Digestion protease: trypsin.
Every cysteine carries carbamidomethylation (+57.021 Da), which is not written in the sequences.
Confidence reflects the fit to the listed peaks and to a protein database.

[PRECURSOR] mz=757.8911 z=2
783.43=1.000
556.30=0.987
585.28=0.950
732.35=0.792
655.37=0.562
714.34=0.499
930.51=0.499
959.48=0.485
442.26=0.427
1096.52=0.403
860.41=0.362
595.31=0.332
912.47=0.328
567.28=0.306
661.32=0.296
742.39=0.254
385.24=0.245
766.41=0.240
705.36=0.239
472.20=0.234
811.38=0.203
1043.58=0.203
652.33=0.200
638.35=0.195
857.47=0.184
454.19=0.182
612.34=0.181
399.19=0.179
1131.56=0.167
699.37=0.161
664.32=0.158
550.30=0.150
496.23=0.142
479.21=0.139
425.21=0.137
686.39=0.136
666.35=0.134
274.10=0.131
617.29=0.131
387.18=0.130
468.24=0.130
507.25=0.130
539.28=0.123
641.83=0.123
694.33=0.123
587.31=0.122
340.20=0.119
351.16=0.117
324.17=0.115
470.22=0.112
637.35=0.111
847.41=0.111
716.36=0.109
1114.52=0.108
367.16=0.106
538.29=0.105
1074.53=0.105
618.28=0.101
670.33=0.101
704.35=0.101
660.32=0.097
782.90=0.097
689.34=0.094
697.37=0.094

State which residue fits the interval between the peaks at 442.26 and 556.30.
With a residue mass of 114.04, asparagine (N) matches the gap of 114.04.

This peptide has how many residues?
Residue count: 15.

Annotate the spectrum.
y4 385.24
y5 442.26
y6 556.30
y7 655.37
y8 783.43
y9 930.51
y10 1043.58
b3 274.10
b5 472.20
b6 585.28
b7 732.35
b8 860.41
b9 959.48
y6-NH3 539.28
y7-NH3 638.35
y8-NH3 766.41
b5-H2O 454.19
b6-H2O 567.28
b7-H2O 714.34
a7 704.35
internal PTLFQ 587.31
internal PTLFQV 686.39

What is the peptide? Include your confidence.
SDAPTLFQVNGPVGL (confidence 0.99)